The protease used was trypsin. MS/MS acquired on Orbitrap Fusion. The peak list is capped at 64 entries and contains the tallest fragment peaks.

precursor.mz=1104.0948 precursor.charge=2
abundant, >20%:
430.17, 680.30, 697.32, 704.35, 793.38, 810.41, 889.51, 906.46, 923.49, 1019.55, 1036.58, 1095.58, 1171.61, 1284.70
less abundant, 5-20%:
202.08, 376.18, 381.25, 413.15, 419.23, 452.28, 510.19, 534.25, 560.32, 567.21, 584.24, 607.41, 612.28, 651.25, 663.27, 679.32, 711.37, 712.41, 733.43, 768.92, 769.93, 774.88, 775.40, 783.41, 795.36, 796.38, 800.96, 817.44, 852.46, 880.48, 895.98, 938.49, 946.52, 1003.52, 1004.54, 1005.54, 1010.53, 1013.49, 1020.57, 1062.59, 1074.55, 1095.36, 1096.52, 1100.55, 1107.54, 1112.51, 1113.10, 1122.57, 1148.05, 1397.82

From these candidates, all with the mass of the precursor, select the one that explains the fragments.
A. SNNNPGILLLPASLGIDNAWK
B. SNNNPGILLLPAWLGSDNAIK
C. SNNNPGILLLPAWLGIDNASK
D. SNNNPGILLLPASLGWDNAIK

C, i.e. SNNNPGILLLPAWLGIDNASK.

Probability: 99%
Explained peaks: b2 = 202.08 | int PGIL = 381.25 | b4-NH3 = 413.15 | y4 = 419.23 | b4 = 430.17 | b5-NH3 = 510.19 | y5 = 534.25 | b6-NH3 = 567.21 | b6 = 584.24 | int PGILLL = 607.41 | b7-H2O = 679.32 | b7-NH3 = 680.30 | b7 = 697.32 | y7 = 704.35 | b8-NH3 = 793.38 | b8 = 810.41 | y8 = 817.44 | y17^2 = 889.51 | b9-NH3 = 906.46 | b9 = 923.49 | y18^2 = 946.52 | y9 = 1003.52 | b10-NH3 = 1019.55 | b10 = 1036.58 | y10 = 1074.55 | parent-NH3^2 = 1095.58 | y11 = 1171.61 | y12 = 1284.70